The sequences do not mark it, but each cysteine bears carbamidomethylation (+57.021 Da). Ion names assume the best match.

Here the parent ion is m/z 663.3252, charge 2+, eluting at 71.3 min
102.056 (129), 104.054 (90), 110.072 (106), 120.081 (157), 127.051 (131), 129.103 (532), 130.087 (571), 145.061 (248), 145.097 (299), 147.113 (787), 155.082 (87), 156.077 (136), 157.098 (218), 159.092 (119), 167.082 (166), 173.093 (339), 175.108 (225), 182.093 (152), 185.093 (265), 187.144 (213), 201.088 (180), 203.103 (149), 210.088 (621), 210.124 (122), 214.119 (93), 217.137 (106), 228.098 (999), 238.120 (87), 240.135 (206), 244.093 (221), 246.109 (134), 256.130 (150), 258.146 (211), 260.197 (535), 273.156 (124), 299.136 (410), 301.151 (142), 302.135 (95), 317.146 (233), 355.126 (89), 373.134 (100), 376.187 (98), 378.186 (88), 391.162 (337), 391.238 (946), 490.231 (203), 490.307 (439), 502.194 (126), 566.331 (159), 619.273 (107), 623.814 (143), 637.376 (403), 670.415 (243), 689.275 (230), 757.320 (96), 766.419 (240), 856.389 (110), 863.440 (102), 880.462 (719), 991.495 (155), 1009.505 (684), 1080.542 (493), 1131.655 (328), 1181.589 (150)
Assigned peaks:
147.113  y1
260.197  y2
391.238  y3
490.307  y4
637.376  y5
766.419  y6
880.462  y7
1009.505  y8
1080.542  y9
1181.589  y10
145.061  b1
246.109  b2
317.146  b3
689.275  b6
129.103  y1-H2O
130.087  y1-NH3
863.440  y7-NH3
991.495  y8-H2O
228.098  b2-H2O
299.136  b3-H2O
145.097  internal TA-CO
155.082  internal TA-H2O
173.093  internal TA
201.088  internal AE
244.093  internal EN
302.135  internal TAE
355.126  internal ENE-H2O
373.134  internal ENE
376.187  internal EFV
378.186  internal FVM
391.162  internal NEF
490.231  internal NEFV
102.056  Imm-E
104.054  Imm-M
120.081  Imm-F
Best candidate: [Carbamyl]-TTAENEFVMLK
ID confidence: highly likely
Molecular formula: C57H92N14O20S
Monoisotopic mass: 1324.6333 Da
Species: Homo sapiens
Observed mass: 1324.636 Da

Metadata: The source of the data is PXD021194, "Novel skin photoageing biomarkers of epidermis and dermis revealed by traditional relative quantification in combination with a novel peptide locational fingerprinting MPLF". The sample is from Homo sapiens. Proteins were subjected to digestion with trypsin. Mass spectrometer Q Exactive, fragmentation HCD.